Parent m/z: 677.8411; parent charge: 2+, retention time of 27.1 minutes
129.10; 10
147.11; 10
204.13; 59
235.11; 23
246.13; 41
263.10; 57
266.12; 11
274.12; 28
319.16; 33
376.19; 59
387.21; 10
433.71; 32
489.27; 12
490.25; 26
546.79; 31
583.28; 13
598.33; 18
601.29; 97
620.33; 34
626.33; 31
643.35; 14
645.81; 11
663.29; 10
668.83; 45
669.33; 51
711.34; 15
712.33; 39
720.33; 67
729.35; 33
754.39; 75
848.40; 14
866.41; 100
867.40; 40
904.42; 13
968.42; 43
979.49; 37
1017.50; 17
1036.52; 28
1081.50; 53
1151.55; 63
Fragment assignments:
* 147.11 = y1
* 204.13 = y2
* 319.16 = y3
* 601.29 = y6
* 729.35 = y7
* 866.41 = y8
* 433.71 = y8^2
* 979.49 = y9
* 490.25 = y9^2
* 546.79 = y10^2
* 620.33 = y11^2
* 263.10 = b2
* 376.19 = b3
* 489.27 = b4
* 626.33 = b5
* 754.39 = b6
* 1036.52 = b9
* 1151.55 = b10
* 129.10 = y1-H2O
* 712.33 = y7-NH3
* 235.11 = a2
* 598.33 = a5
* 668.83 = precursor-H2O^2
* 669.33 = precursor-NH3^2
* 266.12 = internal HQ
Likeliest peptide: DFLLHQPNAN(deam)GK
Match confidence: very high
Mods: deamidation on N10
Molecular formula: C60H91N17O19
Calculated mass: 1353.6677 Da
Precursor mass error: -0.0 ppm
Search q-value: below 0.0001
Source protein: Carboxymethylenebutenolidase (clcD2, A0A0D8FRK6)
Observed mass: 1353.668 Da

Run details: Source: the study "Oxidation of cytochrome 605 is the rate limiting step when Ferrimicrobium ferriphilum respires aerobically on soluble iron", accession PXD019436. The origin of the sample is Ferrimicrobium acidiphilum DSM 19497. Experimental condition: strain: DSM 19497; material: cells. The digesting enzyme was trypsin. MS instrument: Orbitrap Fusion | fragmentation: HCD.